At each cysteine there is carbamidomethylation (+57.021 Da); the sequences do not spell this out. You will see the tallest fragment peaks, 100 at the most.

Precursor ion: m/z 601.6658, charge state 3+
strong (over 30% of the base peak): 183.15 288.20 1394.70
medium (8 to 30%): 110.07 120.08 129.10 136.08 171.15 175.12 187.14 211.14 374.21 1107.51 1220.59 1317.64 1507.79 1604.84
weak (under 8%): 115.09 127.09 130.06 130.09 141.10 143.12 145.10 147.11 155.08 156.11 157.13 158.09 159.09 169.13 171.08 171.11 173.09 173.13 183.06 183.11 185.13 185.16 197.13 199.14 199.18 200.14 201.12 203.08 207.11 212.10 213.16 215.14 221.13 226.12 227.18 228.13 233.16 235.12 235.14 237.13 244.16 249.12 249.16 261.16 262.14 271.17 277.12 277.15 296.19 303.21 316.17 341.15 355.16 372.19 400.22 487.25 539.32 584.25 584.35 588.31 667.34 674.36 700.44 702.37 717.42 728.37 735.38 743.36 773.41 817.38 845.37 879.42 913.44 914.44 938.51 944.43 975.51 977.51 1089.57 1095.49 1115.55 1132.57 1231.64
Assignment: VVPIYVPRPDYTDIR
Estimated probability: 99%
Precursor mass error: +1.6 ppm
Bond coverage: 9 of 14
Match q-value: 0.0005
Observed mass: 1801.976 Da
Fragment ions: y2 at 288.20 | int. PI-CO at 183.15 | y11 at 1394.70 | a2 at 171.15 | y1 at 175.12 | y12 at 1507.79 | y13 at 1604.84 | int. PI at 211.14 | imm Y at 136.08 | int. PIY at 374.21 | y9 at 1132.57 | y5 at 667.34 | b2 at 199.14 | y10 at 1231.64 | y2-NH3 at 271.17 | y9-NH3 at 1115.55 | y7 at 879.42 | y1-NH3 at 158.09 | b3 at 296.19 | int. IY at 277.15 | y4-NH3 at 487.25 | int. IY-CO at 249.16 | int. VP at 197.13 | int. VP-CO at 169.13

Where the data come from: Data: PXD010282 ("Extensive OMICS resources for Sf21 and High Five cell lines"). Species listed for the study: Spodoptera frugiperda and Trichoplusia ni. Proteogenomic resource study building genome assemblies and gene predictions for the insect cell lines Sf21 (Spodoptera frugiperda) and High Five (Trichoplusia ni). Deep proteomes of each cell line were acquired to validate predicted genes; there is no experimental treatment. The sample: strain: Sf21; material: cells; extract: tryptic peptides, high pH reversed-phase prefractionated; method: MaxQuant Andromeda peak list, HCD FTMS. For digestion, trypsin was used. Multiply charged fragments may be listed at their singly charged m/z, since the data were charge-deconvoluted.